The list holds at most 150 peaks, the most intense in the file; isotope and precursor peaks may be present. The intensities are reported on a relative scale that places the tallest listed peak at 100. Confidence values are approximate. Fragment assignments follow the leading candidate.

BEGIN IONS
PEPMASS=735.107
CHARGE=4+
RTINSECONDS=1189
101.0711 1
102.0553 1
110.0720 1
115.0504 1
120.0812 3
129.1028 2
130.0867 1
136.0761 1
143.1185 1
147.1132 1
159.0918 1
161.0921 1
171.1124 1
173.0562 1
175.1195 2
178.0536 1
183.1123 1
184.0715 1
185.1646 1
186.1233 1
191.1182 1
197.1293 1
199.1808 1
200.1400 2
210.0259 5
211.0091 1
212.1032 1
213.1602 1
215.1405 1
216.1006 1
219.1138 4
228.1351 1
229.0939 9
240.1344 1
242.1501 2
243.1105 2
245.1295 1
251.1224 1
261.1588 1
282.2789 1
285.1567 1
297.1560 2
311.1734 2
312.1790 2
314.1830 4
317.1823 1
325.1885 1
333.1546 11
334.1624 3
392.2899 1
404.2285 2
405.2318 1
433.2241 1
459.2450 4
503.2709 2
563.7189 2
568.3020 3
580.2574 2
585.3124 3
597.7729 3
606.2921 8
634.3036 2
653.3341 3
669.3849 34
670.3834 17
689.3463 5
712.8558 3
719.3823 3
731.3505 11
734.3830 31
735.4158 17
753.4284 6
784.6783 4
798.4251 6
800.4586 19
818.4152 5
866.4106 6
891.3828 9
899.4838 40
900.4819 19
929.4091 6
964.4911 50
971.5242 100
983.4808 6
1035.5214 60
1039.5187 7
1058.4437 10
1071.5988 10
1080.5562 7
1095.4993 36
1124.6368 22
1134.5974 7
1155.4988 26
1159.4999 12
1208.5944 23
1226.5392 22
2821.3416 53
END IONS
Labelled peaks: 147.1132: y1 +K | 929.4091: y8 | 1058.4437: y9 +E | 1159.4999: y10 +T | 580.2574: y10++ | 115.0504: b2 +GG | 229.0939: b3 +N | 712.8558: b16++ | 129.1028: y1-H2O | 130.0867: y1-NH3 | 297.1560: y5-NH3++ | 1095.4993: y10-CH4SO | 101.0711: Q immonium | 102.0553: E immonium
Plausible peptides: {"GGNIGDGGGAADRVINQILTEM[Oxidation]DGM[Oxidation]STKK": 0.60}
Neutral mass: 2936.399 Da

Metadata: The digest was prepared with trypsin.